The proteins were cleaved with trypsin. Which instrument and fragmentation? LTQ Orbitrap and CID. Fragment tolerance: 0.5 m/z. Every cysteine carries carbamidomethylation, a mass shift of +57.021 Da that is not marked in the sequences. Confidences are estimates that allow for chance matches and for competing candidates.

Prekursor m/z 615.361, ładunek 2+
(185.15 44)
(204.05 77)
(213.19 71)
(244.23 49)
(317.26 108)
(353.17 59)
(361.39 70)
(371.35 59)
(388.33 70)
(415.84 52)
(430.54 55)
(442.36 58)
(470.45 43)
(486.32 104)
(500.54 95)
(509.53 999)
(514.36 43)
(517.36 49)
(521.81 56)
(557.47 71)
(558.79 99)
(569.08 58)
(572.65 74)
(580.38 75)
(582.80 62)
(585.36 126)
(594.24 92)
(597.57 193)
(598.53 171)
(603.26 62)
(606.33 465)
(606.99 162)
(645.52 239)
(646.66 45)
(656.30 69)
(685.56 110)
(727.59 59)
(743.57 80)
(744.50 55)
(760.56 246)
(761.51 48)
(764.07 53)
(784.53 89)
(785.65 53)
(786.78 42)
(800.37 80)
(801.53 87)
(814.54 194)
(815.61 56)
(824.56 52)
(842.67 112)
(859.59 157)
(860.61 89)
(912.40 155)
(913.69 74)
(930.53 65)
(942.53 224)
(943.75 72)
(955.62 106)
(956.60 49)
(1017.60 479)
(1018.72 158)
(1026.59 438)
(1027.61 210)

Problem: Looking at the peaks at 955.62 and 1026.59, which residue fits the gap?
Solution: gap=70.97; residue=alanine (A); residue mass=71.04

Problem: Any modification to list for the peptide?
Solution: No.

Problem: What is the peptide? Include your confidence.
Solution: LVSAVDKELAKG [very high]

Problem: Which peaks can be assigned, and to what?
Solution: 388.33 -> y4, 517.36 -> y5, 645.52 -> y6, 760.56 -> y7, 859.59 -> y8, 930.53 -> y9, 1017.60 -> y10, 509.53 -> y10²⁺, 213.19 -> b2, 470.45 -> b5, 585.36 -> b6, 842.67 -> b8, 955.62 -> b9, 1026.59 -> b10, 824.56 -> b8-H2O, 185.15 -> a2, 442.36 -> a5, 814.54 -> a8, 606.33 -> precursor-H2O²⁺, 646.66 -> y6+i, 761.51 -> y7+i, 860.61 -> y8+i, 956.60 -> b9+i, 1018.72 -> y10+i, 1027.61 -> b10+i

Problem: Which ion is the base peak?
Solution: That peak, m/z 509.53, is y10²⁺: the last 10 residues (SAVDKELAKG), charge 2+.